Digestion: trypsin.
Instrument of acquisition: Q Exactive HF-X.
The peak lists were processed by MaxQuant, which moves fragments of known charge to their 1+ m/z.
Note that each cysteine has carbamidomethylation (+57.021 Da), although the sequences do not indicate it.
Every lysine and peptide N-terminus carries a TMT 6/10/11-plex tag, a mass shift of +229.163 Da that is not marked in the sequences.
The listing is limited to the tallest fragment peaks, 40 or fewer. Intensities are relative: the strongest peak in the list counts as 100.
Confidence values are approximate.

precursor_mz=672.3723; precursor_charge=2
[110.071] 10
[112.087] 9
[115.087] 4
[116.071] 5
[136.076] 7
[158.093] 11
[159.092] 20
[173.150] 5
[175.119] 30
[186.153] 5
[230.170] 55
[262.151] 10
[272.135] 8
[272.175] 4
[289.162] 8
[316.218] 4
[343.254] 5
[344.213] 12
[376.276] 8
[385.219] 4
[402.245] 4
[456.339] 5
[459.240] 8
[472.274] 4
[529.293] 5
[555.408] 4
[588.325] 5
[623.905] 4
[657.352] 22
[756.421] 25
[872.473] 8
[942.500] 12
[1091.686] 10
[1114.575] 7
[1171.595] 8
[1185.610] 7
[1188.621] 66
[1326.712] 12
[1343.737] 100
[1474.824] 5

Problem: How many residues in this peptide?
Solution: Its length is 10 residues.

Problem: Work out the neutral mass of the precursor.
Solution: The m/z less the proton mass (1.00728), all multiplied by 2, is 1342.730 Da.

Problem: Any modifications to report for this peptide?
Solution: No reportable modification.

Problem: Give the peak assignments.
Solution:
y1 +R 175.119
y3 +GG 289.162
y4 +I 402.245
y5 +W 588.325
y8 +GQV 872.473
b1 +N 344.213
b2 +Q 472.274
b3 +G 529.293
b4 +Q 657.352
b5 +V 756.421
b6 +W 942.500
y1-NH3 158.093
y3-NH3 272.135
y4-NH3 385.219
a1 316.218
precursor 1343.737
immonium R-NH3 112.087
immonium W 159.092
cleaved tag 230.170

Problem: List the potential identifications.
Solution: NQGQVWIGGR
Match probability: 0.99

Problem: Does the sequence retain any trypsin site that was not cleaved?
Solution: No, none.

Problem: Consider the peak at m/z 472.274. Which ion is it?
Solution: m/z 472.274 represents b2, namely the first 2 residues (NQ), charge 1+.

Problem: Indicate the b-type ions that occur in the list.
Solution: b1, b2, b3, b4, b5 and b6.

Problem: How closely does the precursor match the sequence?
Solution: The calculated value is m/z 672.3727, and the resulting error is -0.6 ppm.